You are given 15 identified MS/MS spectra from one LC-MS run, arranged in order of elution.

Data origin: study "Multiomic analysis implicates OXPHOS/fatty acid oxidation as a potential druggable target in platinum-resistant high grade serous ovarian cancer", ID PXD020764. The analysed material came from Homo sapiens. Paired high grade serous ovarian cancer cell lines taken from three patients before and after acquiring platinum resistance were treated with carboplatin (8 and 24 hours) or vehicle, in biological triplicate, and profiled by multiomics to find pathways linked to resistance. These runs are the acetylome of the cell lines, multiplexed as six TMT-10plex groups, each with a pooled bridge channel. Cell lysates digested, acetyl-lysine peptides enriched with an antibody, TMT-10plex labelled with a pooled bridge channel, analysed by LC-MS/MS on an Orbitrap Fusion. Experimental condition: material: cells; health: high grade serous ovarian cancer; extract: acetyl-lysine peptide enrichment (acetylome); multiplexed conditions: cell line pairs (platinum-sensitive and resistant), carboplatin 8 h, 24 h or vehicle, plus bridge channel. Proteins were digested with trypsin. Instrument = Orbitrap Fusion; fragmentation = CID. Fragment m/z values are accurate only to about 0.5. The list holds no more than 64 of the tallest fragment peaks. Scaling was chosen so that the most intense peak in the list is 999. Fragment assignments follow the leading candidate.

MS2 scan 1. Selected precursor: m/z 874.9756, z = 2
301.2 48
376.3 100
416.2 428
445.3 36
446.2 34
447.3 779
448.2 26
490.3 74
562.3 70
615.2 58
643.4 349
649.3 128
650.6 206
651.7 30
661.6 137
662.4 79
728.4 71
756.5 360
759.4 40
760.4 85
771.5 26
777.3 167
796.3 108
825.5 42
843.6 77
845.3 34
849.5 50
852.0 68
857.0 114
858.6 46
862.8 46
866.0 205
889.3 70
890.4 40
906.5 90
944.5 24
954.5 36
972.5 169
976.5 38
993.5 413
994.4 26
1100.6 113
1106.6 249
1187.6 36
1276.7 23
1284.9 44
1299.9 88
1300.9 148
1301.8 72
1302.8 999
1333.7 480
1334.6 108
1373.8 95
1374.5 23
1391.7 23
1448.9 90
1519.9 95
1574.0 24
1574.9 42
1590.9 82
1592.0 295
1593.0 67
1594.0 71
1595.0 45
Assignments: y1 (376.3), y2 (447.3), y3 (562.3), y4 (649.3), y5 (777.3), y6 (906.5), y7 (993.5), y8 (1106.6), y9 (1276.7), y10 (1333.7), y11 (1448.9), b1 (301.2), b2 (416.2), b4 (643.4), b5 (756.5), b6 (843.6), b7 (972.5), b8 (1100.6), b9 (1187.6), b11 (1373.8), y5-H2O (759.4), y5-NH3 (760.4), y7-NH3 (976.5), b6-H2O (825.5), b7-H2O (954.5), a3 (445.3), a5 (728.4), a7 (944.5), prec-H2O 2+ (866.0), y2 isotope (448.2), y7 isotope (994.4), y10 isotope (1334.6)
Best candidate: [+229.1629]-ADGK[+42.0106]ISEQSDAK[+229.1629], probability 0.99
Modified residues: a TMT 6/10/11-plex tag on the N-terminus, acetylation on K4 and a TMT 6/10/11-plex tag on K12 | Formula: C68[13C]8H127N17[15N]2O27 | Organism: Homo sapiens | Observed mass: 1747.937 Da

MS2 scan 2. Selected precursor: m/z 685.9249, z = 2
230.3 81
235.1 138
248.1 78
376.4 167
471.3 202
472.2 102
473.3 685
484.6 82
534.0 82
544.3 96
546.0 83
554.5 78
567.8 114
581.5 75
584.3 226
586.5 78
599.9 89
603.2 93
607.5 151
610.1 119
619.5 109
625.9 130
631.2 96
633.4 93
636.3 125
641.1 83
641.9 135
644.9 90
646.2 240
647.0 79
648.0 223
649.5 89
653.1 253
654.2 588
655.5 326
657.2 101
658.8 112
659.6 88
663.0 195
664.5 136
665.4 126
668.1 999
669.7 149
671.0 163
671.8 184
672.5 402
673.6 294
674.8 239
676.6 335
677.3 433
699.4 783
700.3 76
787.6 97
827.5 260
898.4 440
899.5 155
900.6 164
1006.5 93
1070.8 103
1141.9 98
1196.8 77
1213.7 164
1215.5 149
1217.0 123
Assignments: y1 (376.4), y2 (473.3), y3 (544.3), y4 (672.5), y5 (787.6), y6 (900.6), y7 (1070.8), b2 (471.3), b3 (584.3), b4 (699.4), b5 (827.5), b6 (898.4), prec-H2O 2+ (677.3), b4 isotope (700.3), b6 isotope (899.5)
Best candidate: [+229.1629]-AK[+42.0106]LDQAPK[+229.1629], probability 0.99
Modified residues: a TMT 6/10/11-plex tag on the N-terminus, acetylation on K2 and a TMT 6/10/11-plex tag on K8 | Formula: C56[13C]8H109N13[15N]2O17 | Organism: Homo sapiens | Observed mass: 1369.835 Da

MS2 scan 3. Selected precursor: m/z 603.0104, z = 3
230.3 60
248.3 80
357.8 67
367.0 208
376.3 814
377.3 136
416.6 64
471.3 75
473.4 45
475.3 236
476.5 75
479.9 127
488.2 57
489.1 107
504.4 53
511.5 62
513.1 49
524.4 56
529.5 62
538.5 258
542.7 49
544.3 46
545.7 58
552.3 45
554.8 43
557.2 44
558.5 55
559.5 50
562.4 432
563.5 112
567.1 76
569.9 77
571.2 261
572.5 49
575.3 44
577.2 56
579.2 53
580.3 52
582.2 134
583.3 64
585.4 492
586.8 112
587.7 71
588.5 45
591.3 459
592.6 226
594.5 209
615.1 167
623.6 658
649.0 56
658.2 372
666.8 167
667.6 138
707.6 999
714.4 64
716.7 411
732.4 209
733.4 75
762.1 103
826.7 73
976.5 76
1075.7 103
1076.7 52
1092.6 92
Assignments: y1 (376.3), y2 (475.3), y3 (562.4), y4 (732.4), y4 2+ (367.0), b2 (471.3), b7 (976.5), b8 2+ (538.5), b9 2+ (623.6), b10 2+ (666.8), b11 2+ (716.7), y3-H2O (544.3), y4-H2O (714.4), b11-H2O 2+ (707.6), b7-H2O 2+ or y7-NH3 2+ (479.9), y11 3+ or b7 2+ (489.1), y1 isotope (377.3), y2 isotope (476.5), y3 isotope (563.5), y4 isotope (733.4)
Best candidate: [+229.1629]-IQSC[+57.0215]NSGVK[+42.0106]SVK[+229.1629], probability 0.99
Modified residues: a TMT 6/10/11-plex tag on the N-terminus, carbamidomethylation on C4, acetylation on K9 and a TMT 6/10/11-plex tag on K12 | Formula: C71[13C]8H137N19[15N]2O24S | Organism: Homo sapiens | Observed mass: 1806.009 Da

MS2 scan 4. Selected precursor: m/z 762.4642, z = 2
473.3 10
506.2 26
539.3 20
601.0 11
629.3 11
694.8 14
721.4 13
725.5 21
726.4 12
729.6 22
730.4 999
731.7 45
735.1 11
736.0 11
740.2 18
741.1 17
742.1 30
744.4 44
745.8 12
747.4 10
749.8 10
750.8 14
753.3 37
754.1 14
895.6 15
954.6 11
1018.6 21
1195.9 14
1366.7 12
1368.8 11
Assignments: y4 (725.5), prec-H2O 2+ (753.3), y4 isotope (726.4)
Best candidate: [+229.1629]-VSNVK[+42.0106]SVYK[+229.1629], probability 0.90
Modified residues: a TMT 6/10/11-plex tag on the N-terminus, acetylation on K5 and a TMT 6/10/11-plex tag on K9 | Formula: C64[13C]8H120N14[15N]2O19 | Organism: Homo sapiens | Observed mass: 1522.914 Da

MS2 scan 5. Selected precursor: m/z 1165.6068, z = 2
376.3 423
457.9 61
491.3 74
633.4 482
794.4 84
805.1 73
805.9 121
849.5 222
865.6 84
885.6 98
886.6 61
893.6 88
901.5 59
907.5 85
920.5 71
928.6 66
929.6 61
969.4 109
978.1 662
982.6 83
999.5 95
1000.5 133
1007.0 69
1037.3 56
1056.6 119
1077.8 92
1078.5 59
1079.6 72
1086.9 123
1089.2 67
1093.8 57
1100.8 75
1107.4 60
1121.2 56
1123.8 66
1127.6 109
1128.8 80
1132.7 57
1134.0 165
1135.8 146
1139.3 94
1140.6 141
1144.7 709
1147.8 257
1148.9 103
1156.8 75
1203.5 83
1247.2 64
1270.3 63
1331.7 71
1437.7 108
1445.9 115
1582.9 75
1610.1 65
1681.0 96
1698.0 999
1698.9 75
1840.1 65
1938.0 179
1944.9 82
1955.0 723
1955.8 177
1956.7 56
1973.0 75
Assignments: y1 (376.3), y2 (491.3), y4 (633.4), y6 (885.6), y7 (999.5), y8 (1127.6), y10 (1437.7), y15 (1944.9), b5 (794.4), b6 (893.6), b7 (1056.6), b9 (1331.7), b10 (1445.9), b11 (1582.9), b12 (1698.0), b12 2+ (849.5), b14 (1840.1), b14 2+ (920.5), b15 (1955.0), b15 2+ (978.1), y7-NH3 (982.6), b12-NH3 (1681.0), b15-NH3 (1938.0), a6 (865.6), prec-H2O 2+ (1156.8), y6 isotope (886.6), b12 isotope (1698.9)
Best candidate: [+229.1629]-RGFGFVYFQNHDAADK[+229.1629], probability 0.99
Modified residues: a TMT 6/10/11-plex tag on the N-terminus and a TMT 6/10/11-plex tag on K16 | Formula: C102[13C]8H158N26[15N]2O28 | Organism: Homo sapiens | Observed mass: 2329.199 Da

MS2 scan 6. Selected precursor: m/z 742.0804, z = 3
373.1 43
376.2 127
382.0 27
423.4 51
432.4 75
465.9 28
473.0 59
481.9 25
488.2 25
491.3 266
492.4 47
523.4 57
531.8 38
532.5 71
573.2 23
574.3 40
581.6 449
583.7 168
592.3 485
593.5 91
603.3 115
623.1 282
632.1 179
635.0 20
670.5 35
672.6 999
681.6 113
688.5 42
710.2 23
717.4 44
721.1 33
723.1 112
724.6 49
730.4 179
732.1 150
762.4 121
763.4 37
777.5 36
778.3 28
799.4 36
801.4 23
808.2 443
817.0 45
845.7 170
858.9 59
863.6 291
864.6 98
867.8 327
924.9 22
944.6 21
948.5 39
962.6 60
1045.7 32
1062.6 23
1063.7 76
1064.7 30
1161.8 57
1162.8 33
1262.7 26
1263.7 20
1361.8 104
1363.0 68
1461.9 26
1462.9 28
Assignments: y1 (376.2), y2 (491.3), y3 (592.3), y4 (762.4), y5 (863.6), y5 2+ (432.4), y6 (962.6), y6 2+ (481.9), y7 (1063.7), b5 (603.3), b7 (801.4), b8 (948.5), b9 (1062.6), b9 2+ (531.8), b10 (1161.8), b10 2+ (581.6), b11 (1262.7), b11 2+ (632.1), b12 (1361.8), b12 2+ (681.6), b13 (1462.9), b13 2+ (732.1), b14 2+ (817.0), b15 2+ (867.8), b16 2+ (924.9), y3-H2O (574.3), y6-H2O (944.6), y7-H2O (1045.7), b8-H2O 2+ (465.9), b11-H2O 2+ (623.1), b12-H2O 2+ (672.6), b13-H2O 2+ (723.1), b14-H2O 2+ (808.2), y2 isotope (492.4), y4 isotope (763.4), y5 isotope (864.6), y7 isotope (1064.7), b11 isotope (1263.7), b12 isotope (1363.0)
Best candidate: [+229.1629]-STGGAPTFNVTVTK[+42.0106]TDK[+229.1629], probability 0.99
Modified residues: a TMT 6/10/11-plex tag on the N-terminus, acetylation on K14 and a TMT 6/10/11-plex tag on K17 | Formula: C92[13C]8H164N22[15N]2O32 | Organism: Homo sapiens | Observed mass: 2223.219 Da

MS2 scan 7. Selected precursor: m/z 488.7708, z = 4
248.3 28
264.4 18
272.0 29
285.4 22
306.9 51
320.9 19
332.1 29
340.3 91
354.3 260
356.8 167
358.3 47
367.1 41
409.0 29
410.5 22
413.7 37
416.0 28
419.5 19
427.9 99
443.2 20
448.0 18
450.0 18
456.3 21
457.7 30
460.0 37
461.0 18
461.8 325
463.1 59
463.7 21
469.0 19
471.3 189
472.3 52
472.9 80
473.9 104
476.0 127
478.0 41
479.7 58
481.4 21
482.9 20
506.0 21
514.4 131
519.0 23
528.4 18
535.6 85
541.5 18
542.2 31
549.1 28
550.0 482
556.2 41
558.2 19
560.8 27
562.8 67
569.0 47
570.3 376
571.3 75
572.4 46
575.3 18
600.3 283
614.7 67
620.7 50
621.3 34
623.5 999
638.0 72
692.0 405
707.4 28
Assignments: y5 2+ (356.8), y7 2+ (514.4), y8 2+ (550.0), y9 2+ (623.5), y10 2+ (692.0), y10 3+ (461.8), b1 (358.3), b2 (471.3), b3 (570.3), b4 (707.4), b4 2+ (354.3), b5 2+ (427.9), b2 isotope (472.3), b3 isotope (571.3)
Best candidate: [+229.1629]-QLVHFAWEHFRPR, probability 0.99
Modified residues: a TMT 6/10/11-plex tag on the N-terminus | Formula: C90[13C]4H135N26[15N]O19 | Organism: Homo sapiens | Observed mass: 1951.054 Da

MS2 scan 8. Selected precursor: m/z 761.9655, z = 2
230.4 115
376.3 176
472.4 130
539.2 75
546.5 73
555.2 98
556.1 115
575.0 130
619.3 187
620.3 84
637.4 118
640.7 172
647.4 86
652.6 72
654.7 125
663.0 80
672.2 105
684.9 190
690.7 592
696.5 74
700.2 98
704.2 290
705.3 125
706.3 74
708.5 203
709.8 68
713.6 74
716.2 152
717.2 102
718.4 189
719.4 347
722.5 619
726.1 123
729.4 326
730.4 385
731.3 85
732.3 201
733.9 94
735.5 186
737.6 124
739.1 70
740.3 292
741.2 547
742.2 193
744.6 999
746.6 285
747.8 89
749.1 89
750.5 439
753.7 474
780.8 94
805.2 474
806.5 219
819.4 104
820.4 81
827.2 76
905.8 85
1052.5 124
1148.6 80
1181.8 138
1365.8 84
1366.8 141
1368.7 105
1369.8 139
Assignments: y1 (376.3), y2 (546.5), y3 (647.4), y4 (704.2), y5 (805.2), b2 (472.4), b3 (619.3), b4 (718.4), b5 (819.4), b3 isotope (620.3), y4 isotope (705.3)
Best candidate: [+229.1629]-IEFVTGTK[+42.0106]K[+229.1629], probability 0.90
Modified residues: a TMT 6/10/11-plex tag on the N-terminus, acetylation on K8 and a TMT 6/10/11-plex tag on K9 | Formula: C65[13C]8H121N13[15N]2O19 | Organism: Homo sapiens | Observed mass: 1521.916 Da

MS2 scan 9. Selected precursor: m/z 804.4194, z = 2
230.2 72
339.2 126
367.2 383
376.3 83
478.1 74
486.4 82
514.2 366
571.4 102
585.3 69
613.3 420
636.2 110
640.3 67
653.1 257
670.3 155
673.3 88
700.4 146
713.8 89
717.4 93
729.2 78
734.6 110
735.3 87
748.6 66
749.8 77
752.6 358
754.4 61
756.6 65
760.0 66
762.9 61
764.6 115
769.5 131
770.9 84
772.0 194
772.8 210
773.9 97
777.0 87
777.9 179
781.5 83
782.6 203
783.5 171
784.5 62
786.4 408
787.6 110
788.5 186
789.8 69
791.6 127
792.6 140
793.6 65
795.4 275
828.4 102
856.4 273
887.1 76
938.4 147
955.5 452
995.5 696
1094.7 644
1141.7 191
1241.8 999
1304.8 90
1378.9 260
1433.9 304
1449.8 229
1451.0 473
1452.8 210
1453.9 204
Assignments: y5 (752.6), y6 (938.4), y7 (995.5), y8 (1094.7), y9 (1241.8), b1 (367.2), b2 (514.2), b3 (613.3), b4 (670.3), b5 (856.4), b6 (955.5), b7 (1141.7), b7 2+ (571.4), b8 (1304.8), b9 (1433.9), b9 2+ (717.4), y4-NH3 (636.2), y5-NH3 (735.3), a1 (339.2), a2 (486.4), a3 (585.3), y4 or b8 2+ (653.1), prec-H2O 2+ (795.4)
Best candidate: [+229.1629]-HFVGWVWYER, probability 0.99
Modified residues: a TMT 6/10/11-plex tag on the N-terminus | Formula: C77[13C]4H107N18[15N]O16 | Organism: Homo sapiens | Observed mass: 1606.824 Da

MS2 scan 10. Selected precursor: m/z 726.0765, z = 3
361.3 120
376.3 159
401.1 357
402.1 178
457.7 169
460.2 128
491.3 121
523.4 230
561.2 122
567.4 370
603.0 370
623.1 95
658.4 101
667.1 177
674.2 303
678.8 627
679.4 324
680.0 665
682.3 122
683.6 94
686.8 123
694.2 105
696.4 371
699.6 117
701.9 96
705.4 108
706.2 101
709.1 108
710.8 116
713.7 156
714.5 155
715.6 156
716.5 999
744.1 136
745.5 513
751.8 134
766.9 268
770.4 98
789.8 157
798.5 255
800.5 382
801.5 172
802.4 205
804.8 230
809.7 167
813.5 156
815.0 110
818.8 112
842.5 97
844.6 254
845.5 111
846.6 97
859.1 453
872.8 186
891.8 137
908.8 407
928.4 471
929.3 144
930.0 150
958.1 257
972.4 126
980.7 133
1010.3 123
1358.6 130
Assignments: y3 (361.3), y4 (460.2), y7 (745.5), y8 (844.6), y9 (972.4), b7 2+ (567.4), b8 2+ (603.0), b9 2+ (667.1), b10 2+ (716.5), b12 2+ (809.7), b13 2+ (859.1), b14 2+ (908.8), b15 2+ (958.1), b12-H2O 2+ (800.5), y8 isotope (845.5)
Best candidate: [+229.1629]-LYTLQDK[+42.0106]AQVADVVVSR, probability 0.99
Modified residues: a TMT 6/10/11-plex tag on the N-terminus and acetylation on K7 | Formula: C94[13C]4H163N24[15N]O30 | Organism: Homo sapiens | Observed mass: 2175.208 Da

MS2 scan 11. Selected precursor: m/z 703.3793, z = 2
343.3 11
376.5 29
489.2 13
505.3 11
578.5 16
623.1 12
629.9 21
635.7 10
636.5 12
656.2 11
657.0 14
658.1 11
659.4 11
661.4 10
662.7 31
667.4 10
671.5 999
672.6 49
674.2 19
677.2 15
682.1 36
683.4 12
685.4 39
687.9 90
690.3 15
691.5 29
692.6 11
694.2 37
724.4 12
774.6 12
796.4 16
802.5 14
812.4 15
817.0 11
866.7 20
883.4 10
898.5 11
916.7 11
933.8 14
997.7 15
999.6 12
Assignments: prec-H2O 2+ (694.2)
Best candidate: [+229.1629]-LM[+15.9949]NFFVFSR, probability 0.90
Modified residues: a TMT 6/10/11-plex tag on the N-terminus and oxidation on M2 | Formula: C64[13C]4H101N14[15N]O15S | Organism: Homo sapiens | Observed mass: 1404.744 Da

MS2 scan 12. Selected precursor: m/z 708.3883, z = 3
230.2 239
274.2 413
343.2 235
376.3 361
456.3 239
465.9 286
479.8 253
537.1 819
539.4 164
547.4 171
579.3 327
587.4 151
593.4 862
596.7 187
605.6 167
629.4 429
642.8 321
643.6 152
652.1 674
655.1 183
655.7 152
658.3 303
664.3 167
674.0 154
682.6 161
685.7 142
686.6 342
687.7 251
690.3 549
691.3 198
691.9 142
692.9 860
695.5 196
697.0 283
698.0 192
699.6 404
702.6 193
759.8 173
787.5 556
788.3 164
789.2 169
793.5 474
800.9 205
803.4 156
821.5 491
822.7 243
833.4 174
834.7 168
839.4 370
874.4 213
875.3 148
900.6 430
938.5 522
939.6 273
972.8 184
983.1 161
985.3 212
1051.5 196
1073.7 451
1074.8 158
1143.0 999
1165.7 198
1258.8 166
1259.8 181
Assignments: y4 (547.4), y4 2+ (274.2), y6 (839.4), y7 (938.5), y8 (1051.5), y9 (1165.7), y10 2+ (652.1), y13 2+ (834.7), b1 (343.2), b2 (456.3), b4 (690.3), b5 (821.5), b6 2+ (479.8), b7 2+ (537.1), b8 2+ (593.4), b9 2+ (642.8), b11 2+ (789.2), b5-H2O (803.4), prec-H2O 3+ (702.6), b4 isotope (691.3), b5 isotope (822.7), y7 isotope (939.6)
Best candidate: [+229.1629]-LLPHMHNIVEYMLQR, probability 0.99
Modified residues: a TMT 6/10/11-plex tag on the N-terminus | Formula: C93[13C]4H156N25[15N]O23S2 | Organism: Homo sapiens | Observed mass: 2122.143 Da

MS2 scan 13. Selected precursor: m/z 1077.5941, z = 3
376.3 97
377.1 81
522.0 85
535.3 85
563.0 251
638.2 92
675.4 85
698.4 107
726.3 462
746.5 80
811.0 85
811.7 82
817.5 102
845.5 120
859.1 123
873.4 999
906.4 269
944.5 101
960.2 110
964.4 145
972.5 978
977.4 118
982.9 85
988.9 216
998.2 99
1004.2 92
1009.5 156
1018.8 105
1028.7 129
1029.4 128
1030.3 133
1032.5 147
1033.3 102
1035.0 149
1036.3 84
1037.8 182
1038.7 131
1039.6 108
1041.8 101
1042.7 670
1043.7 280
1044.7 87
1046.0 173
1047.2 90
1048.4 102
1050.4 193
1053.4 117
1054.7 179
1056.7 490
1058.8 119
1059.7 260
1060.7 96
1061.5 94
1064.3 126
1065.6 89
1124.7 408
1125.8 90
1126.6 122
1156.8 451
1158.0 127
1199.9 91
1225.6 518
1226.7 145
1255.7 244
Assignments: y1 (376.3), y3 (675.4), y4 (746.5), y5 (817.5), y7 (1042.7), y7 2+ (522.0), y8 (1156.8), y9 (1255.7), y26 3+ (972.5), b8 (906.4), b9 (977.4), b10 (1124.7), b11 (1225.6), b15 2+ (811.0), b18 2+ (988.9), y7 isotope (1043.7), b10 isotope (1125.8), y8 isotope (1158.0), b11 isotope (1226.7)
Best candidate: [+229.1629]-SSGTASSVAFTPLQGLEIVNPQAAEK[+42.0106]K[+229.1629], probability 0.90
Modified residues: a TMT 6/10/11-plex tag on the N-terminus, acetylation on K26 and a TMT 6/10/11-plex tag on K27 | Formula: C137[13C]8H238N34[15N]2O46 | Organism: Homo sapiens | Observed mass: 3229.760 Da

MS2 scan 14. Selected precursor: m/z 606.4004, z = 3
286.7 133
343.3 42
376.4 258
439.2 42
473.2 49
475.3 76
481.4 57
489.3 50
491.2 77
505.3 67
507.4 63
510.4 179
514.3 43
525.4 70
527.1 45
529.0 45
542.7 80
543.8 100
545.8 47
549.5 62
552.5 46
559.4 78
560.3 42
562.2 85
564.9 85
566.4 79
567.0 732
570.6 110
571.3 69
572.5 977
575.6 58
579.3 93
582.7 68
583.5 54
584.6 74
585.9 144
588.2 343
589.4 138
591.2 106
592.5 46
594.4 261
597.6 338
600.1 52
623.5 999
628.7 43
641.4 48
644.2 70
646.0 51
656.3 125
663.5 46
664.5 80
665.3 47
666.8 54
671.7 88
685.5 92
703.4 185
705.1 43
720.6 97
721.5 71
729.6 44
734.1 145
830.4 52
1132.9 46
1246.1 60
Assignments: y1 (376.4), y2 (475.3), y3 (572.5), y3 2+ (286.7), y4 (685.5), y6 2+ (481.4), y8 2+ (594.4), b6 2+ (510.4), b7 (1132.9), b7 2+ (567.0), b8 2+ (623.5)
Best candidate: [+229.1629]-RMILIYLLPVK[+229.1629], probability 0.99
Modified residues: a TMT 6/10/11-plex tag on the N-terminus and a TMT 6/10/11-plex tag on K11 | Formula: C82[13C]8H155N17[15N]2O17S | Organism: Homo sapiens | Observed mass: 1816.179 Da

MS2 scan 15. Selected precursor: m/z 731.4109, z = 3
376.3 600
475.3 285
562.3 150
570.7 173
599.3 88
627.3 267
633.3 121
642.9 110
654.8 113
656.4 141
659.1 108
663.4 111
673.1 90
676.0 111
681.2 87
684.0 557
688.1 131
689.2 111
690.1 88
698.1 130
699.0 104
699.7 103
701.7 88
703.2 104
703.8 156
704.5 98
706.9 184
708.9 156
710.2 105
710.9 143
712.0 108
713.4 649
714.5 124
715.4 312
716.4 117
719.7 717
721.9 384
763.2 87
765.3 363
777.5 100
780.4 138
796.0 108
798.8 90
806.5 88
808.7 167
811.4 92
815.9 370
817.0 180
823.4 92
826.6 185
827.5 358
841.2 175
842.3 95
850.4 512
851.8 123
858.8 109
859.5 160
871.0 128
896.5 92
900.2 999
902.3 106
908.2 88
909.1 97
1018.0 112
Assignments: y1 (376.3), y2 (475.3), y4 (663.4), y5 (826.6), b8 2+ (570.7), b9 2+ (627.3), b10 2+ (684.0), b11 2+ (765.3), b12 2+ (815.9), b13 2+ (859.5), b13-H2O 2+ (850.4), y3 or y8 2+ (562.3)
Best candidate: [+229.1629]-FC[+57.0215]LQYGAALIYTSVK[+229.1629], probability 0.90
Modified residues: a TMT 6/10/11-plex tag on the N-terminus, carbamidomethylation on C2 and a TMT 6/10/11-plex tag on K15 | Formula: C97[13C]8H164N20[15N]2O26S | Observed mass: 2191.211 Da